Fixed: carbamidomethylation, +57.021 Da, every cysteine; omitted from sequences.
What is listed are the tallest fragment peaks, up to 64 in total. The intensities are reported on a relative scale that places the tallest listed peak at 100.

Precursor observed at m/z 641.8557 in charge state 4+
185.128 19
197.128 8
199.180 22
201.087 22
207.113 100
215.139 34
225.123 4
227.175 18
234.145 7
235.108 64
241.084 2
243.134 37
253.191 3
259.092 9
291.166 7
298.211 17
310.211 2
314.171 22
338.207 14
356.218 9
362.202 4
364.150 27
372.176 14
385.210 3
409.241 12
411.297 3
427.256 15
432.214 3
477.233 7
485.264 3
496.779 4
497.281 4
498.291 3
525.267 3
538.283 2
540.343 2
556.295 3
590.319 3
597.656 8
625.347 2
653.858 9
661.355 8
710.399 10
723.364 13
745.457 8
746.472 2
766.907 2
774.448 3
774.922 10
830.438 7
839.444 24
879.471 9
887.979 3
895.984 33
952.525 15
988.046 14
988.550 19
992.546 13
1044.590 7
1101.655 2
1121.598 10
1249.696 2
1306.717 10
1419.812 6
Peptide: YAELLAIIEELGKEIRPTYAGSK
How sure: 0.99
PTMs: none; Elemental formula: C117H190N28O36; Monoisotopic mass: 2563.3898 Da; Precursor error: +1.5 ppm; Bonds covered: 19 of 22; Measured neutral mass: 2563.394 Da; Order not shown by the fragments: Y1-A2, P17-T18, S22-K23
Peak annotations: 185.128 is int LA, 199.180 is int LL-CO, 201.087 is int AE, 207.113 is a2, 215.139 is int EL-CO, 225.123 is int EL-H2O, 227.175 is int LL, 234.145 is y2, 235.108 is b2, 241.084 is int EE-H2O, 243.134 is int EL, 259.092 is int EE, 291.166 is y3, 298.211 is int LLA, 314.171 is int AEL, 338.207 is int ELL-H2O, 356.218 is int ELL, 362.202 is y4, 364.150 is b3, 372.176 is int IEE, 411.297 is int LLAI, 427.256 is int AELL, 477.233 is b4, 485.264 is int IIEE, 496.779 is y9++, 497.281 is y9++ isotope, 525.267 is y5, 590.319 is b5, 597.656 is y16+++, 625.347 is y11++, 653.858 is y12++, 661.355 is b6, 710.399 is y13++, 723.364 is y7, 774.448 is b7, 774.922 is y14++, 830.438 is y15-H2O++, 839.444 is y15++, 879.471 is y8, 895.984 is y16++, 952.525 is y17++, 988.046 is y18++, 988.550 is y18++ isotope, 992.546 is y9, 1044.590 is y19++, 1121.598 is y10, 1249.696 is y11, 1306.717 is y12, 1419.812 is y13

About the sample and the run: Species: Homo sapiens. Sample details: material: cultured cells; fraction: HILIC fraction 13. Digestion of the proteins employed trypsin. Fragmentation used: HCD.